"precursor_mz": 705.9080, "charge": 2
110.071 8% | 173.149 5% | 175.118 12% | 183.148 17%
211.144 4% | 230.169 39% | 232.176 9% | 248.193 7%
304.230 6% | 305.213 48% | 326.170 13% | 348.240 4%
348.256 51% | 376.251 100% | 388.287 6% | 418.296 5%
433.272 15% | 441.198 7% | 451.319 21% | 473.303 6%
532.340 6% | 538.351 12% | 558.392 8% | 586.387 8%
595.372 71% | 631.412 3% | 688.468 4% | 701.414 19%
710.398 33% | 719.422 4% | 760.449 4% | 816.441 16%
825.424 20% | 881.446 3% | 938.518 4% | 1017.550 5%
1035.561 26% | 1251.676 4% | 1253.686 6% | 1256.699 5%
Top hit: [+304.2071]-APIDN[+0.9840]GSK[+304.2071]
ID confidence: 99%
Modified residues: a TMTpro tag on the N-terminus, deamidation on N5 and a TMTpro tag on K8 | Calculated mass: 1409.8011 Da | Mass error: +0.2 ppm | Intensity explained: 75% | Bond coverage: 7 of 7 | Protein match: Fibronectin type III domain-containing protein 3B (Fndc3b, Q6NWW9) | Residues: 404-411 | Organism: Mus musculus | Neutral mass: 1409.801 Da
Ion assignments:
183.15 internal PI-28
211.14 internal PI
305.21 cleaved tag
326.17 internal PID
348.26 a1
376.25 b1
441.20 internal PIDN[+0.9840]
451.32 y1
473.30 b2
538.35 y2
558.39 a3
586.39 b3
595.37 y3
701.41 b4
710.40 y4
816.44 b5
825.42 y5
1017.55 y7-18
1035.56 y7

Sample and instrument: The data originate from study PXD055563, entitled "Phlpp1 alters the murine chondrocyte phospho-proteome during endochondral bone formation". In terms of species, the sample is from Mus musculus. Peptides were produced with trypsin as the protease. Which instrument? Orbitrap Fusion Lumos.